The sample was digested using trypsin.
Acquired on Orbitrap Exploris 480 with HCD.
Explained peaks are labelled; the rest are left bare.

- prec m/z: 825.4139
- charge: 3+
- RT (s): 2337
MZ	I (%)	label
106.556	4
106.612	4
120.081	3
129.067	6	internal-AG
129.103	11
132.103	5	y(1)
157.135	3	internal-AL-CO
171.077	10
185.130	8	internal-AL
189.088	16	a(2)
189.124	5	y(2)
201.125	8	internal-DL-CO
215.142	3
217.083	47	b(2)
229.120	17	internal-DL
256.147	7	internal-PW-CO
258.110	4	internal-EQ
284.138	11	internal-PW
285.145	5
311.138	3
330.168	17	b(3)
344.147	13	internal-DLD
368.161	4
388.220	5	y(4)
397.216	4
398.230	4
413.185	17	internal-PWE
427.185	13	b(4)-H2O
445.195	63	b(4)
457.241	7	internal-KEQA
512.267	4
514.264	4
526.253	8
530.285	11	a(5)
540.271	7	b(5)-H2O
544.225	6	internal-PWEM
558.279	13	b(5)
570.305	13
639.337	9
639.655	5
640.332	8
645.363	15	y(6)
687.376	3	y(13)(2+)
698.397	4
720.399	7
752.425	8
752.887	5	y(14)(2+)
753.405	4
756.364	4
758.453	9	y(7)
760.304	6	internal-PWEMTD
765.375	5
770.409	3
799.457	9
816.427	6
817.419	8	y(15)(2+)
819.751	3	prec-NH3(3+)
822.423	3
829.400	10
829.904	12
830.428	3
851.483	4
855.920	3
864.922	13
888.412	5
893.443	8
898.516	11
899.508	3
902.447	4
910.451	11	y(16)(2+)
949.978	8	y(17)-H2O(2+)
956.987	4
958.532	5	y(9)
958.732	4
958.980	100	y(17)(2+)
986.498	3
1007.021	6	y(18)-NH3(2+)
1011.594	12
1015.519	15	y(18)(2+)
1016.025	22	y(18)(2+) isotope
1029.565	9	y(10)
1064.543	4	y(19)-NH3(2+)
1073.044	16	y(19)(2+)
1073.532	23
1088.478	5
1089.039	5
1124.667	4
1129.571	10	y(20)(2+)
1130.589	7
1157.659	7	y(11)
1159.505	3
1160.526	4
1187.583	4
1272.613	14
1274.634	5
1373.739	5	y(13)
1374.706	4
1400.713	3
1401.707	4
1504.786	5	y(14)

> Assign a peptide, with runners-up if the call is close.
TDLDLPWEMTDKAEALKEQAGL
Conf.: 99%

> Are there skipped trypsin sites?
2, located after K12 and K17.

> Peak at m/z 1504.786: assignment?
m/z 1504.786 represents y(14), namely the last 14 residues (MTDKAEALKEQAGL), charge 1+.

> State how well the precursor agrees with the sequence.
Computed m/z 825.4088, giving +6.1 ppm error.